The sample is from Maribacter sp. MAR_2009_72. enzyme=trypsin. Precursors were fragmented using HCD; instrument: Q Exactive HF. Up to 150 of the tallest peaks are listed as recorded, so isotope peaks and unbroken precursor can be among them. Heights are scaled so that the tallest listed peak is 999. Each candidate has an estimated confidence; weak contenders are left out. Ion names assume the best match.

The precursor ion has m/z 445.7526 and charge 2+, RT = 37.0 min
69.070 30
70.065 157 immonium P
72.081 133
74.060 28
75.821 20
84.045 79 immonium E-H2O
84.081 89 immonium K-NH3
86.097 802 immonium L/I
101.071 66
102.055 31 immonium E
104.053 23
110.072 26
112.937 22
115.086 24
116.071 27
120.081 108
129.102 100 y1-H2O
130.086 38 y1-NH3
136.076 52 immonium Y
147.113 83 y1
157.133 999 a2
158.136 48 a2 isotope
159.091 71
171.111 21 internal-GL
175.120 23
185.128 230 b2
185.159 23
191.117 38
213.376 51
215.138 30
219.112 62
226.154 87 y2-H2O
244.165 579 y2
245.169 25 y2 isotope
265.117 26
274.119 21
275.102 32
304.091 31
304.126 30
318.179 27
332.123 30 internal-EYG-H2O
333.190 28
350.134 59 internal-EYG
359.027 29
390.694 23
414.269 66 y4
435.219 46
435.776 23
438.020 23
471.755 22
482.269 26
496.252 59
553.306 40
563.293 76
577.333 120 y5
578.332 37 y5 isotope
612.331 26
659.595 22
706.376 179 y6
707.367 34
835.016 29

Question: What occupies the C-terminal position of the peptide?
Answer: K = lysine.

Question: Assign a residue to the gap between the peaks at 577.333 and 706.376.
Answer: The gap is 129.043, which matches glutamate (E), residue mass 129.043.

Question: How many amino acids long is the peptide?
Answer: Number of residues: 8.

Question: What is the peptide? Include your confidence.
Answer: AIEYGLPK
Estimated confidence: 0.99
Competing matches: none close

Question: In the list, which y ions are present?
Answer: y1, y2, y4, y5 and y6.